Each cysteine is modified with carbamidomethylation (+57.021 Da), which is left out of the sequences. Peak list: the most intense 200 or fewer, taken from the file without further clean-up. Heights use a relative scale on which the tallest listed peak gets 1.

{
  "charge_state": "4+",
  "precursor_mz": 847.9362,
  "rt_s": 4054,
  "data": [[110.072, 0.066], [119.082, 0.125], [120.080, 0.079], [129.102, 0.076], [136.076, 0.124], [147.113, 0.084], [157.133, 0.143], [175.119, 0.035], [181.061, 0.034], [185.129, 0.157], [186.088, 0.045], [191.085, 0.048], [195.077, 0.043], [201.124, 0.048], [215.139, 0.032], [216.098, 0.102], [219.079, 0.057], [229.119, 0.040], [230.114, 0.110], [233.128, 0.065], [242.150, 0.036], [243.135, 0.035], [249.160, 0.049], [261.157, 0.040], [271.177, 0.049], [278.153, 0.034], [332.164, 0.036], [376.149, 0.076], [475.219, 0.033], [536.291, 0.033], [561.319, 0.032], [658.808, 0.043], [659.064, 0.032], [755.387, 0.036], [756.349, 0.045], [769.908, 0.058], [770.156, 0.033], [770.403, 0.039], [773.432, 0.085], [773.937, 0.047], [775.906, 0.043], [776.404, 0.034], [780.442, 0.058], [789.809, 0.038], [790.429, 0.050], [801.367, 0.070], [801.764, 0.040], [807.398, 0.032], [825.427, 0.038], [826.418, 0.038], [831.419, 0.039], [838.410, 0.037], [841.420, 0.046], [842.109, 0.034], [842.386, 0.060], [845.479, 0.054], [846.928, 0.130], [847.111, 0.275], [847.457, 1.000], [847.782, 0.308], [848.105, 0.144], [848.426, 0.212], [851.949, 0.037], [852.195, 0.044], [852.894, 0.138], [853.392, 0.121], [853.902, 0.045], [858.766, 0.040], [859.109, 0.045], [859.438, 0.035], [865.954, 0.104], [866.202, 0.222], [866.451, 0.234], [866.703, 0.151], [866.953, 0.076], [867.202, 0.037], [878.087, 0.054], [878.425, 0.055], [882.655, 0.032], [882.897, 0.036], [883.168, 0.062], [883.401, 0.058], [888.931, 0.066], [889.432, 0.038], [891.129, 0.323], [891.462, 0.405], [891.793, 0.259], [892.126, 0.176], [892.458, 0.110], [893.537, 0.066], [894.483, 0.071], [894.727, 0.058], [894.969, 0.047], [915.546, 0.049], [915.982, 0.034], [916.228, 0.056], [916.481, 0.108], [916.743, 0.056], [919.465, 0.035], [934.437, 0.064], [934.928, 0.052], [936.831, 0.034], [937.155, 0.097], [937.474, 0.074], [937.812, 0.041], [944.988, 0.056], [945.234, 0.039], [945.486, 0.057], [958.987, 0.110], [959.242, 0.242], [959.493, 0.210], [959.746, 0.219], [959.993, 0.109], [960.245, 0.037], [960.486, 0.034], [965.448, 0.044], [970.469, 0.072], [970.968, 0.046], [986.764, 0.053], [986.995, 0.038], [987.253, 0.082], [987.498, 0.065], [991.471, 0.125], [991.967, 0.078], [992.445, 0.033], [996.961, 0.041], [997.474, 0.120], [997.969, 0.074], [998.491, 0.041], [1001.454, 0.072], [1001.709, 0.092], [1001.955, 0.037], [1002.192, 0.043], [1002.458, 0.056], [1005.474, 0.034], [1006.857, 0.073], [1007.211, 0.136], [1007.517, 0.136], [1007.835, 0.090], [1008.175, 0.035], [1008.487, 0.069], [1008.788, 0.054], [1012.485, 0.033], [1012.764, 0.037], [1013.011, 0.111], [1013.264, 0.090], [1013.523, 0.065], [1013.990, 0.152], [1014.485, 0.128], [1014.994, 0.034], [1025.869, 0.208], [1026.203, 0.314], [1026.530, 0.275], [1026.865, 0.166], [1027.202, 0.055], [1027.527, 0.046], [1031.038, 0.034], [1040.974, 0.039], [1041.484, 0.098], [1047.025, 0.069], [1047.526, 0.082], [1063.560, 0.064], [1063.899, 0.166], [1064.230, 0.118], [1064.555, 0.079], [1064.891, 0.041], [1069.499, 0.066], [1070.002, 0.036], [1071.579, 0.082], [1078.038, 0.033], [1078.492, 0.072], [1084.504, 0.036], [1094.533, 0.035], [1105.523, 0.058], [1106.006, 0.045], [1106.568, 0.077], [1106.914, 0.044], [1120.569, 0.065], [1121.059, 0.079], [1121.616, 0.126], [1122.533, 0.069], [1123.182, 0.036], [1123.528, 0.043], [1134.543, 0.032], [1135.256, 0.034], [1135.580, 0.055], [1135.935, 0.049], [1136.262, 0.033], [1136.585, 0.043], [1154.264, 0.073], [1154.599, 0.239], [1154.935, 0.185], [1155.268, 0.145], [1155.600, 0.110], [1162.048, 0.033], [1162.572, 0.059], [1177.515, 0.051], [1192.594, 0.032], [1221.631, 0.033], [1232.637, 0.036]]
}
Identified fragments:
mz,ion
147.113,y1+ +K
261.157,y2+ +N
790.429,y7+
919.465,y8+ +E
1232.637,y11+ +GKQ
831.419,y15++
888.931,y16++ +D
970.469,y17++ +Y
1013.990,y18++ +S
1134.543,y20++ +LQ
780.442,b7+
893.537,b8+ +L
1121.616,b10+ +LD
561.319,b10++
129.102,y1-H2O+
1005.474,y18-NH3++
1069.499,y19-NH3++
249.160,a2+
110.072,Imm-H
136.076,Imm-Y
889.432,y16++ iso1
970.968,y17++ iso1
1014.485,y18++ iso1
1014.994,y18++ iso2
1070.002,y19-NH3++ iso1
Proposed peptides:
1. IYPHGLVLLDLQSYDSDVQGKQETDSLLNK (prob. 90%)
Modifications: none | Precursor error: -1.2 ppm | Bonds covered: 12 of 29 | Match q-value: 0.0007 | Taxon: Mus musculus | Residues whose order the peaks leave open: I1-V7, L9-D10, L11-Q12, S16-Q19, G20-Q22, T24-L28

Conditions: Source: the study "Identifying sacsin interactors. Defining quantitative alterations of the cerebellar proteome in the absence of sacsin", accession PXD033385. Species in the dataset: Homo sapiens and Mus musculus. Sample conditions: strain: C57BL/6; material: cerebellum; genotype: Sacs knockout; extract: whole tissue lysate (8 M urea); method: Orbitrap Exploris 480. Peptides were generated by digestion with trypsin. Precursors were fragmented using HCD.